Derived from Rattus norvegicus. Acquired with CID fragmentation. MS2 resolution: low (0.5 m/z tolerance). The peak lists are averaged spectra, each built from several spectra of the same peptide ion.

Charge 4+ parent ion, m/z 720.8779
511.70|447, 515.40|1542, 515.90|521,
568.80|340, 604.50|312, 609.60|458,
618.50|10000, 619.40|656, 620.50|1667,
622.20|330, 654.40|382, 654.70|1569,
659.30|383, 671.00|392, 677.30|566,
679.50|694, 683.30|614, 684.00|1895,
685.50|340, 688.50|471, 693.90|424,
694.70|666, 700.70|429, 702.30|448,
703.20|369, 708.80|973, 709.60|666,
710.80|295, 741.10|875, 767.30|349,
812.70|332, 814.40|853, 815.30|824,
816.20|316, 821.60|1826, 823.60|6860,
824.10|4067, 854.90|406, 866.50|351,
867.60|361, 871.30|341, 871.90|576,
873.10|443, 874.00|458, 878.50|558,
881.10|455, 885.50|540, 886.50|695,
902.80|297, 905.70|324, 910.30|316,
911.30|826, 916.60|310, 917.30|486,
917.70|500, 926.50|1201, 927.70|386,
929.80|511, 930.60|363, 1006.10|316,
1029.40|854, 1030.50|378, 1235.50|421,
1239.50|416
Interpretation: HMVDVGQVGVNVPIPVPLPMFSFTGSR, probable, 90%
Mods: none | Chemical formula: C131H206N34O35S2 | Monoisotopic mass: 2879.4826 Da | Backbone bonds with an ion: 6 of 26 | Protein match: Methylmalonate-semialdehyde/malonate-semialdehyde dehydrogenase [acylating], mitochondrial (Aldh6a1, Q02253) | Residues the ladder does not order: H1-Q7, G9-V12, P13-V16, P17-L18, P19-F21, S22-R27
Assignments: 515.40: y9^2, 618.50: b12^2, 620.50: y11^2, 654.40: y6, 767.30: b7, 814.40: y15-H2O^2, 821.60: b16^2, 823.60: y15^2, 866.50: b8, 926.50: b18^2, 1029.40: y9, 1030.50: y9 13C, 1235.50: b12, 1239.50: y11